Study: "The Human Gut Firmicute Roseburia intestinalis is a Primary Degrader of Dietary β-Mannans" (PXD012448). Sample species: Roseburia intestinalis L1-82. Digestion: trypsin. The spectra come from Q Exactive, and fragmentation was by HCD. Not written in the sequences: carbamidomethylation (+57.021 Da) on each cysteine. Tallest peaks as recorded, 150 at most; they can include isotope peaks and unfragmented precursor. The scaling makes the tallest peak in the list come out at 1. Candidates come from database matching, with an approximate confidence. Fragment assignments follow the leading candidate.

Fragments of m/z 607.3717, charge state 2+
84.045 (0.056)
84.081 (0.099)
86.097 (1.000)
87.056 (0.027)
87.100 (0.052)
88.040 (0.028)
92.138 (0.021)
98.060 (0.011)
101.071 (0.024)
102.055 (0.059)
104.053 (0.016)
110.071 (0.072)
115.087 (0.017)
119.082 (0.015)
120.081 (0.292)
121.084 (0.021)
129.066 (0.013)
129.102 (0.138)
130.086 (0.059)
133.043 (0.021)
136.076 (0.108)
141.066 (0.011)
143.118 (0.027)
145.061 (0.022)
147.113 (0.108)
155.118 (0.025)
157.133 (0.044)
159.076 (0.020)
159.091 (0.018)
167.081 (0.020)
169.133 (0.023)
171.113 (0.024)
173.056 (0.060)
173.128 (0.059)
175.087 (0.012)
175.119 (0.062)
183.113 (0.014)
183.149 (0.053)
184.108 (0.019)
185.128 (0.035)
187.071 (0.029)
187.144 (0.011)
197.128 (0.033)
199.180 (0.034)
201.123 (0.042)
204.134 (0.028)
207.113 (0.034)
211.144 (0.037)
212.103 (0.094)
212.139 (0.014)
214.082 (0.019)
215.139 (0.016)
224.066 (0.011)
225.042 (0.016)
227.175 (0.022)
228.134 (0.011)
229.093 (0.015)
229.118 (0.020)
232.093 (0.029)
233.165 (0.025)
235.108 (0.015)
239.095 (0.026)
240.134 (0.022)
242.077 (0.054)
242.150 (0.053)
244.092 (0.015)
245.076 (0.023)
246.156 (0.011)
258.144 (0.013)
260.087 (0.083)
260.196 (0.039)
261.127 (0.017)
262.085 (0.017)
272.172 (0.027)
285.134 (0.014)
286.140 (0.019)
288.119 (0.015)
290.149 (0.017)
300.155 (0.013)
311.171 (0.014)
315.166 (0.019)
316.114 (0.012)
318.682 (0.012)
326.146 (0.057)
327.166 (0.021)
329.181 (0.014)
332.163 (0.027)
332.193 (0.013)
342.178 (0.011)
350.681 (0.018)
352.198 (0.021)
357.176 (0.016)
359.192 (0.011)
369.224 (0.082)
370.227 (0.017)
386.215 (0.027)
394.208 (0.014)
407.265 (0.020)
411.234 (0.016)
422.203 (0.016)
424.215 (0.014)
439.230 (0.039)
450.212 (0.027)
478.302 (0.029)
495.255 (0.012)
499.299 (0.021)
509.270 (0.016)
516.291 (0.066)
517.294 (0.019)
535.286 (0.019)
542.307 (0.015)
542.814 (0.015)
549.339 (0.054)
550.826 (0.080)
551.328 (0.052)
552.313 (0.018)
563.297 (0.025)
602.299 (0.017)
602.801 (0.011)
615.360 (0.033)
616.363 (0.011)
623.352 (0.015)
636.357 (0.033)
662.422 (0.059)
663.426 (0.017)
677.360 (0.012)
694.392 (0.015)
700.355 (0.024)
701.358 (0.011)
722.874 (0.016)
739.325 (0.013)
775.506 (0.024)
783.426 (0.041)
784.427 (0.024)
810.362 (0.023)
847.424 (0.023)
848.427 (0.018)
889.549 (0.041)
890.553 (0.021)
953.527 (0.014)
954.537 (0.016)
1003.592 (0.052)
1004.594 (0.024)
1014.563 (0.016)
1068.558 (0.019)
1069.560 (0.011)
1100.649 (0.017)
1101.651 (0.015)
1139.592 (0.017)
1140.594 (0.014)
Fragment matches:
m/z 84.081: Imm-K-17
m/z 86.097: Imm-L/I
m/z 87.056: Imm-N
m/z 87.100: Imm-L/I iso1
m/z 120.081: Imm-F
m/z 121.084: Imm-F iso1
m/z 129.102: y1-18
m/z 130.086: y1-17
m/z 147.113: y1
m/z 157.133: int. LA-28
m/z 183.149: a2
m/z 184.108: int. PN-28
m/z 185.128: int. LA
m/z 199.180: int. LL-28
m/z 211.144: b2
m/z 212.103: int. PN
m/z 227.175: int. LL
m/z 228.134: int. NL
m/z 229.093: int. NN
m/z 260.196: y2
m/z 290.149: int. AAF
m/z 326.146: int. PNN
m/z 342.178: int. NNL
m/z 407.265: y3
m/z 411.234: a4
m/z 422.203: b4-17
m/z 439.230: b4
m/z 478.302: y4
m/z 535.286: b5-17
m/z 542.307: y10-17^2+
m/z 542.814: y10-17^2+ iso1
m/z 549.339: y5
m/z 550.826: y10^2+
m/z 551.328: y10^2+ iso1
m/z 552.313: b5
m/z 623.352: int. PNNLLA
m/z 662.422: y6
m/z 663.426: y6 iso1
m/z 775.506: y7
m/z 889.549: y8
m/z 890.553: y8 iso1
m/z 954.537: b9
m/z 1003.592: y9
m/z 1004.594: y9 iso1
m/z 1100.649: y10
m/z 1101.651: y10 iso1
Putative IDs:
1. IPNNLLAAFIK	very strong, 99%
Modified residues: none
Chemical formula: C58H96N14O14
Monoisotopic mass: 1212.7230 Da
Error: +4.8 ppm
Bond coverage: 10 of 10
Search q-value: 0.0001
Organism: Roseburia intestinalis
Observed mass: 1212.729 Da
Order not shown by the fragments: none
Likely also present: DGSIGAIADGIFHIGM(+15.99)AR, charge 3, m/z 606.31; its peaks: b2 173.056, y1 175.119, y2 246.156, b3 260.087, y4 450.212, y5 563.297, y6 700.355, y7 847.424